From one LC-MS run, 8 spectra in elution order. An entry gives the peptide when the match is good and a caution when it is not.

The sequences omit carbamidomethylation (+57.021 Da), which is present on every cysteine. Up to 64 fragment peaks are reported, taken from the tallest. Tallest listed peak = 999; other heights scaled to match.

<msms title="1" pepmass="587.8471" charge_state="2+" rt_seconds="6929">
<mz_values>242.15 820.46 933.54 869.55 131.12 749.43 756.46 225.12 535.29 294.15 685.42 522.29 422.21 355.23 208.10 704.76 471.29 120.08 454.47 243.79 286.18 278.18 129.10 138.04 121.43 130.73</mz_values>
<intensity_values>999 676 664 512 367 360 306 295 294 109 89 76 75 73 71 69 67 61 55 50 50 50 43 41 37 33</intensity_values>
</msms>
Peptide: LQIATLLQM[Oxidation]K, very strong, 99%
Explained peaks: y2 at 294.15 | y3 at 422.21 | y4 at 535.29 | y6 at 749.43 | y7 at 820.46 | y8 at 933.54 | b2 at 242.15 | b3 at 355.23 | y1-H2O at 129.10 | y4-CH4SO at 471.29 | y7-CH4SO at 756.46 | y8-CH4SO at 869.55 | y9-H2O 2+ at 522.29 | b2-NH3 at 225.12 | internal IAT at 286.18

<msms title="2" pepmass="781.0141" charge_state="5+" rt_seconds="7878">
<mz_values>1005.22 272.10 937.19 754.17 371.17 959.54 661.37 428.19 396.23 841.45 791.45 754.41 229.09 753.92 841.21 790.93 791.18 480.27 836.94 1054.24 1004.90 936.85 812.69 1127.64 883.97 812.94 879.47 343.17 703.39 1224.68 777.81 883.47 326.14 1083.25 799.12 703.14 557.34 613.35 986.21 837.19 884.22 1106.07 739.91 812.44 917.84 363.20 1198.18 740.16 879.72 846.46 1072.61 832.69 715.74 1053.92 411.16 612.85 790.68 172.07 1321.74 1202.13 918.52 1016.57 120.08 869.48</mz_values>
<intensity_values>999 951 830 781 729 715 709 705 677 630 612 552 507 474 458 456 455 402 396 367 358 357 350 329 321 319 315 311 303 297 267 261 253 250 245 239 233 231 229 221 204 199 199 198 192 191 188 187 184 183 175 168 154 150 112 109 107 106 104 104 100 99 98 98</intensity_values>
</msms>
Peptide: [Carbamyl]-GGNVGINSFGFGGSNVHIILRPNTQPPPAPAPHATLPR, strong, 90%
Explained peaks: y5 at 557.34 | y7 at 791.45 | y7 2+ at 396.23 | y9 at 959.54 | y9 2+ at 480.27 | y11 at 1127.64 | y12 at 1224.68 | y12 2+ at 612.85 | y13 at 1321.74 | y13 2+ at 661.37 | y20 2+ at 1072.61 | y26 3+ at 917.84 | y27 3+ at 936.85 | b3 at 272.10 | b4 at 371.17 | b5 at 428.19 | b5-NH3 at 411.16 | a4 at 343.17 | internal PPPA at 363.20 | imm F at 120.08 | y27 3+ M+1 at 937.19

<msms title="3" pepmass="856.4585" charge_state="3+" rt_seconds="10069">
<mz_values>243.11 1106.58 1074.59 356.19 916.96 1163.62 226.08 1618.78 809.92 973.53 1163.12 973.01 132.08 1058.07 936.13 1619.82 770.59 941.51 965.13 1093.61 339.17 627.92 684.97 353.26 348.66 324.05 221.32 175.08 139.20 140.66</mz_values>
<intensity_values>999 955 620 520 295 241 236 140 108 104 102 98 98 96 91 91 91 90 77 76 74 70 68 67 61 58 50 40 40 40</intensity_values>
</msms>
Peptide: NQLPGLLGGVGPM[Oxidation]HSVVQLFQGFR, strong, 90%
Explained peaks: y9 at 1093.61 | y14 2+ at 809.92 | y18 2+ at 973.01 | y20 2+ at 1058.07 | y21 2+ at 1106.58 | y22 2+ at 1163.12 | b2 at 243.11 | b3 at 356.19 | y10-NH3 at 1163.62 | y21-CH4SO 2+ at 1074.59 | b2-NH3 at 226.08 | b3-NH3 at 339.17

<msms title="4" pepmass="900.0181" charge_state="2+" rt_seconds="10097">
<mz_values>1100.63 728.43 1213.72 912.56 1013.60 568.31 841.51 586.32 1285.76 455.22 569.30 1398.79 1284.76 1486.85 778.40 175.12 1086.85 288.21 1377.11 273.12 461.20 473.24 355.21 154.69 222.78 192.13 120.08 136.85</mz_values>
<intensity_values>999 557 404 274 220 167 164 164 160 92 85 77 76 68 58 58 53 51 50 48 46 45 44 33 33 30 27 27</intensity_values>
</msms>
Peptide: LSLSNAISTALPLTQ[Deamidated]LR, very strong, 99%
Explained peaks: y1 at 175.12 | y2 at 288.21 | y6 at 728.43 | y7 at 841.51 | y8 at 912.56 | y9 at 1013.60 | y10 at 1100.63 | y11 at 1213.72 | y12 at 1284.76 | y13 at 1398.79 | b6 at 586.32 | b6-H2O at 568.31 | b6-NH3 at 569.30 | internal SNA at 273.12

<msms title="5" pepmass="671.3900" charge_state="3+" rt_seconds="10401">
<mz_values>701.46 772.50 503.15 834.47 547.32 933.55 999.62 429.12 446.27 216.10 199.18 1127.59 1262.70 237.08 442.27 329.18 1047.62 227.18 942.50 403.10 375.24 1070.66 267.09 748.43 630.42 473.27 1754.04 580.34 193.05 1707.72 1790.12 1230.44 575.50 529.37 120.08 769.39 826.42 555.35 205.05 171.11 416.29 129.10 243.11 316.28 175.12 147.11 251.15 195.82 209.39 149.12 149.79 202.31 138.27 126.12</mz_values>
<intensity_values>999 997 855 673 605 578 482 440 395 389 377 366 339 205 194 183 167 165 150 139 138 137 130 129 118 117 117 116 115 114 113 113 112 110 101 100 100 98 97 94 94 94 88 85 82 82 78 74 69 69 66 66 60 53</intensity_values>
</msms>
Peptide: LGNALGM[Oxidation]IGVAGGLAATLGVLK, strong, 90%
Explained peaks: y1 at 147.11 | y4 at 416.29 | y5 at 529.37 | y6 at 630.42 | y7 at 701.46 | y8 at 772.50 | y11 at 999.62 | y12 at 1070.66 | b2 at 171.11 | b10 at 942.50 | b13 at 1127.59 | y1-H2O at 129.10 | b8-NH3 at 769.39 | b9-NH3 at 826.42 | internal GNA at 243.11

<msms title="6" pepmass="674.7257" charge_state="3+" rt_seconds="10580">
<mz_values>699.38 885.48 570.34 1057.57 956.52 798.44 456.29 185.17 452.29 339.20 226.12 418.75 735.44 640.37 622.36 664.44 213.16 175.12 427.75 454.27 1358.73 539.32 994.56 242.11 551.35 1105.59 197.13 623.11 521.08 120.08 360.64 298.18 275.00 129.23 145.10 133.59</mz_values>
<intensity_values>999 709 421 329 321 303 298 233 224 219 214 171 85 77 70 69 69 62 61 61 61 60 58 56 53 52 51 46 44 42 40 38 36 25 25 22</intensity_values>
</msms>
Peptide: VLPQLISTITASVQ[Deamidated]NPALR, very strong, 98%
Explained peaks: y1 at 175.12 | y4 at 456.29 | y5 at 570.34 | y6 at 699.38 | y7 at 798.44 | y8 at 885.48 | y9 at 956.52 | y10 at 1057.57 | y13 at 1358.73 | b2 at 213.16 | b5 at 551.35 | b6 at 664.44 | a2 at 185.17 | internal PQ at 226.12 | internal LPQ at 339.20 | internal LPQL at 452.29 | internal PQLIS at 539.32 | internal PQLIST at 640.37

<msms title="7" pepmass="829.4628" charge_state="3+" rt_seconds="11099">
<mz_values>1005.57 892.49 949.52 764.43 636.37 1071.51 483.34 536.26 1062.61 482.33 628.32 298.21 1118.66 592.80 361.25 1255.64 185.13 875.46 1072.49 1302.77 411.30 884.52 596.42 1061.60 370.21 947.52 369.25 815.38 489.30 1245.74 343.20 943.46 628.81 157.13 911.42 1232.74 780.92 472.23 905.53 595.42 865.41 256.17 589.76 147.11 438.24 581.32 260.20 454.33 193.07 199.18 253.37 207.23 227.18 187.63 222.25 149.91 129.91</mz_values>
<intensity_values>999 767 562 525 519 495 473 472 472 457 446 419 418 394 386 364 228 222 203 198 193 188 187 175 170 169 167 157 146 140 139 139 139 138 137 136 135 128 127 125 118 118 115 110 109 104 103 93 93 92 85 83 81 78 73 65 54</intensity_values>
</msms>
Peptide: AALSSQ[Deamidated]QQQQLALLLQQFQTLK, very weak, 35% or AALSSQQ[Deamidated]QQQLALLLQQFQTLK, very weak, 30% or AALSSQQQ[Deamidated]QQLALLLQQFQTLK, very weak, 30%
Positional isomers that this scan does not fully resolve.
Explained peaks (first sequence): y1 at 147.11 | y2 at 260.20 | y3 at 361.25 | y4 at 489.30 | y5 at 636.37 | y6 at 764.43 | y7 at 892.49 | y8 at 1005.57 | y9 at 1118.66 | y11 at 1302.77 | b3 at 256.17 | b4 at 343.20 | b8 at 815.38 | b9 at 943.46 | b10 at 1071.51 | b12 at 1255.64 | y7-NH3 at 875.46 | y7-NH3 2+ at 438.24 | internal AL-CO at 157.13 | internal AL at 185.13 | internal LAL at 298.21 | internal QQL at 370.21 | internal LALL at 411.30

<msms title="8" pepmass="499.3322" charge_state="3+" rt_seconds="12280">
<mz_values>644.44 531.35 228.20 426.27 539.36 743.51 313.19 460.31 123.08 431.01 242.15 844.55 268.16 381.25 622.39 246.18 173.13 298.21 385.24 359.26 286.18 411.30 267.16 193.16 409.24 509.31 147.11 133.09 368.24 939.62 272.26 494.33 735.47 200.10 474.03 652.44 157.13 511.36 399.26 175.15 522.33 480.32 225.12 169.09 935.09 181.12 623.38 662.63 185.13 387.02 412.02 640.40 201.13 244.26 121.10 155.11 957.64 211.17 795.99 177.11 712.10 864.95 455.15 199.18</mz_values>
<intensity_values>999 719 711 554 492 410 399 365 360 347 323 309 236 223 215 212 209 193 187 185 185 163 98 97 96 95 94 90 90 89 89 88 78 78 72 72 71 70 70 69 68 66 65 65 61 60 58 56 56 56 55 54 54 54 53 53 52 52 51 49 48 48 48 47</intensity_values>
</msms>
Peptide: IQALLLTVLATLVK, very strong, 99%
Explained peaks: y1 at 147.11 | y2 at 246.18 | y3 at 359.26 | y4 at 460.31 | y5 at 531.35 | y6 at 644.44 | y7 at 743.51 | y8 at 844.55 | y9 at 957.64 | b2 at 242.15 | b3 at 313.19 | b4 at 426.27 | b5 at 539.36 | b6 at 652.44 | y9-H2O at 939.62 | b2-NH3 at 225.12 | b4-NH3 at 409.24 | b5-NH3 at 522.33 | b7-H2O at 735.47 | a5 at 511.36 | internal AL-CO at 157.13 | internal TV-CO at 173.13 | internal AL at 185.13 | internal QA at 200.10 | internal TV at 201.13 | internal LAT-H2O at 268.16 | internal LAT at 286.18 | internal ALL at 298.21 | internal TVLA at 385.24 | internal LATL at 399.26 | internal ALLL at 411.30

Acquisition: Taxon: Homo sapiens. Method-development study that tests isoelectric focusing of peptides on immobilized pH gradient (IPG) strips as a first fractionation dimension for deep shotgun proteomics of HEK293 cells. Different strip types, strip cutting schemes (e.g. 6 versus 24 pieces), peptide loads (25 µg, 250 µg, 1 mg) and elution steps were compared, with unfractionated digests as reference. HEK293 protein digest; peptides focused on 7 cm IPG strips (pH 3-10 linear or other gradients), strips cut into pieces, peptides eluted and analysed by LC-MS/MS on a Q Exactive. The sample: run type: fraction series; strain: HEK293; material: cells; dose: 250 µg peptide; fraction: 06. enzyme=trypsin. Fragmentation: HCD.